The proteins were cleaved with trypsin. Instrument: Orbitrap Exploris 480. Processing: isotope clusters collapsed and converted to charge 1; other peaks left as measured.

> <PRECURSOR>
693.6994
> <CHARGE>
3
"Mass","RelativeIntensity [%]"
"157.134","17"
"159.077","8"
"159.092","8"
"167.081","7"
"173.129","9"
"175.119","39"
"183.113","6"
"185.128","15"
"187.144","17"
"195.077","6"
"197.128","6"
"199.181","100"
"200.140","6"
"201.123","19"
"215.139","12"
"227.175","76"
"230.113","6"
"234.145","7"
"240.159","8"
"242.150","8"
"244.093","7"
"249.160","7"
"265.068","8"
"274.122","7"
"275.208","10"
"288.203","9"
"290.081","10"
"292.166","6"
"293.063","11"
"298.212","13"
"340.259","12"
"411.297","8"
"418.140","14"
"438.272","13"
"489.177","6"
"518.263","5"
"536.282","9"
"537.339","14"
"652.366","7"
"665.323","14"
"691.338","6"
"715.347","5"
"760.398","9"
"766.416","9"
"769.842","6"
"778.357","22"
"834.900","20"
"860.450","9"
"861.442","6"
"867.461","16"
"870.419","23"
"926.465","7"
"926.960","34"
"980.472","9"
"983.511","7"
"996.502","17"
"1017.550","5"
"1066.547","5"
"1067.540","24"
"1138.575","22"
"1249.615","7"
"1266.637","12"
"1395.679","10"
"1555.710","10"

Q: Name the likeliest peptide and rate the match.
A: ILLAIC[Carbamidomethyl]EQAAETNN[Deamidated]VYKK
How sure: 95%

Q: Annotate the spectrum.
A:
199.181	a2
227.175	b2
926.960	y16^2
1067.540	y9
870.419	y15^2
778.357	y13^2
1138.575	y10
834.900	y14^2
157.134	int. LA-CO
996.502	y8
867.461	y7
185.128	int. LA
537.339	y4
418.140	int. C[Carbamidomethyl]EQ
438.272	y3
298.212	int. LLA
340.259	b3
1266.637	y11
290.081	int. C[Carbamidomethyl]E
275.208	y2
1555.710	y13
1395.679	y12
766.416	y6
411.297	b4
274.122	int. IC[Carbamidomethyl]
983.511	y17^2
1249.615	y11-NH3
652.366	y5
292.166	int. YK
489.177	int. C[Carbamidomethyl]EQA
769.842	y13-NH3^2